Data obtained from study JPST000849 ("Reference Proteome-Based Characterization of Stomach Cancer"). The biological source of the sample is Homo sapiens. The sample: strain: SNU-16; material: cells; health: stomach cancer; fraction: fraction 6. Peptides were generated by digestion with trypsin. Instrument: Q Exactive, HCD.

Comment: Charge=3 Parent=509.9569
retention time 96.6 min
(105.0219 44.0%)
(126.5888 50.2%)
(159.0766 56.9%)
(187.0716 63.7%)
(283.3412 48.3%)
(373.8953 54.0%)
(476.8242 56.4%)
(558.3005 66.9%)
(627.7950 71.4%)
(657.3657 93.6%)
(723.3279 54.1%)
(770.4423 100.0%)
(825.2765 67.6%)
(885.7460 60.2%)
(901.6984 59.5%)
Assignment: DAVVYPILVEFTR[Label:13C(6)] (good)
Molecular formula: C66[13C]6H112N16O20 | Monoisotopic mass: 1526.8440 Da | Intensity explained: 40% | Bond coverage: 4 of 12 | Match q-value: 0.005 | Protein match: Hypoxia up-regulated protein 1 (HYOU1, Q9Y4L1) | Protein positions: 439-451 | Precursor neutral mass: 1526.849 Da | Stretches of unproven order: D1-A2, V3-I7, E10-R13
Marked peaks: 159.0766 a2, 187.0716 b2, 558.3005 y4, 657.3657 y5, 770.4423 y6